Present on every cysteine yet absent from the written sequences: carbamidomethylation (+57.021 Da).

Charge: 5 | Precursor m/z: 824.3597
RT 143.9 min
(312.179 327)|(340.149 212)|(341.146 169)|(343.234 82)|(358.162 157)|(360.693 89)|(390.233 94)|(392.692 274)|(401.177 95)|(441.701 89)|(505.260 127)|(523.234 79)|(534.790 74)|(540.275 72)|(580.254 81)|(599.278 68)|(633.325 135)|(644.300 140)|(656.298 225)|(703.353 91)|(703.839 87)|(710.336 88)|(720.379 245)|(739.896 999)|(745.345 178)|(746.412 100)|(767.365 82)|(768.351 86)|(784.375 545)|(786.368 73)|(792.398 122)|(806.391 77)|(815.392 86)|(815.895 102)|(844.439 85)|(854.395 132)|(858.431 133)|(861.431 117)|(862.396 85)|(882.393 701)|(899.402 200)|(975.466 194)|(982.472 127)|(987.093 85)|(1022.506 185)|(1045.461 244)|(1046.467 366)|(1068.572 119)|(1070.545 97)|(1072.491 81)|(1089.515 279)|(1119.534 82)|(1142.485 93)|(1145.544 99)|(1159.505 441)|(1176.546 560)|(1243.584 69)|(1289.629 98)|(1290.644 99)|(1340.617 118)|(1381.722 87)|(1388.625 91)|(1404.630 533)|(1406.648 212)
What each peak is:
312.179,y_2
341.146,NPE internal
360.693,y_6-CH4SO²⁺
392.692,y_6²⁺
401.177,b_3
441.701,b_8²⁺
523.234,b_9²⁺
580.254,b_10²⁺
599.278,b_5
656.298,b_6
720.379,y_6-CH4SO
784.375,y_6
854.395,a_8
882.393,b_8
899.402,y_7
982.472,y_8-CH4SO
987.093,y_25³⁺
1045.461,b_9
1046.467,y_8
1145.544,y_9
1159.505,b_10
Candidate sequences:
1. DERPTGPEYNPENPYHQQNQGSEGTM(ox)VFDPM(ox)LDHR, highly likely
Monoisotopic mass: 4116.7603 Da
Intensity explained: 41%
Bonds covered: 11 of 34
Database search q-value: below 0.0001
Measured neutral mass: 4116.762 Da
Residues whose order the peaks leave open: D1-R3, P4-T5, P7-E8, P11-M26, P30-D33, H34-R35

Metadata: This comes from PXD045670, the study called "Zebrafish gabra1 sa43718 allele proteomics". The sample was obtained from Danio rerio. Sample details: material: whole brain homogenate. The peptides come from proteins digested with trypsin. For these measurements the instrument was Q Exactive.